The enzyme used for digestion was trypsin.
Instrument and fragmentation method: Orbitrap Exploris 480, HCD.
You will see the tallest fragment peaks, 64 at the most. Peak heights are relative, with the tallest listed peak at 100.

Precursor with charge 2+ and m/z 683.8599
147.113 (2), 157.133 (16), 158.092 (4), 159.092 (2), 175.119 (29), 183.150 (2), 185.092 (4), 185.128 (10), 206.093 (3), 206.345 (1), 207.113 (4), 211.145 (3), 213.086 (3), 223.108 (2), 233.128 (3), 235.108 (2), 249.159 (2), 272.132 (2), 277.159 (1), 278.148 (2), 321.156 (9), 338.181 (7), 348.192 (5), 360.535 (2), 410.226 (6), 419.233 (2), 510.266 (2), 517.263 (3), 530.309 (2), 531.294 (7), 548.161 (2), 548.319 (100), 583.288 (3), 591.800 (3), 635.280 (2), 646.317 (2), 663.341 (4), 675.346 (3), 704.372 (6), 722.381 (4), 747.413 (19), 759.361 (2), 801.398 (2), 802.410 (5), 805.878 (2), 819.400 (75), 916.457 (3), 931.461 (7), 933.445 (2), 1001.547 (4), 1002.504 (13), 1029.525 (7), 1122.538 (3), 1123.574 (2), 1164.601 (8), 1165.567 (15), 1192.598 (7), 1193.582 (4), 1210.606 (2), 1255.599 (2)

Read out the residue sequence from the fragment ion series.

A neutral mass of 1365.705 Da follows from the precursor at m/z 683.8599 with charge 2+.

y series, read from the C-terminus, beginning at water plus a proton (19.018):
y1 175.119: +156.101 = R
y2 338.181: +163.062 = Y
y4 548.319: +210.138 = a gap that fits L/I + P (order open)
y5 663.341: +115.022 = D
Last y ion to whole peptide (MH+): 703.37 = an open gap

b-ion ladder, read starting at the N-terminus, from a single proton (1.007):
b2 185.128: +184.121 = a gap that fits A + L/I (order open)
b3 348.192: +163.064 = Y
b4 419.233: +71.041 = A
b6 704.372: +285.139 = a gap that fits E + R, or V + W (order open)
b7 819.400: +115.028 = D
b8 916.457: +97.057 = P
b9 1029.525: +113.068 = L/I
b10 1192.598: +163.073 = Y
Gap between the last b ion and the whole peptide (MH+, less water): 156.10 = R

Sequence with mass gaps: {184.121}YA{285.139}DPLYR. Read L as L or I.

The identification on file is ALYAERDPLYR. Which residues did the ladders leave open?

184.121 = AL (calculated 184.121)
285.139 = ER (calculated 285.144)
Its calculated mass is 1365.704 Da, and the precursor gives 1365.705.

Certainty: 0.99
Marked peaks: a2 = 157.133, y1-NH3 = 158.092, y1 = 175.119, internal PL-CO = 183.150, internal DP-CO = 185.092, b2 = 185.128, internal YA-CO = 207.113, internal PL = 211.145, internal DP = 213.086, internal YA = 235.108, y2-NH3 = 321.156, y2 = 338.181, b3 = 348.192, y6²⁺ = 410.226, b4 = 419.233, y8²⁺ = 510.266, y4-H2O = 530.309, y4-NH3 = 531.294, y4 = 548.319, y9-NH3²⁺ = 583.288, y9²⁺ = 591.800, y5-NH3 = 646.317, y5 = 663.341, prec-NH3²⁺ = 675.346, b6 = 704.372, b7-H2O = 801.398, y6-NH3 = 802.410, b7 = 819.400, b8 = 916.457, y7-NH3 = 931.461, y8-NH3 = 1002.504, b9 = 1029.525, a10 = 1164.601, y9-NH3 = 1165.567, b10 = 1192.598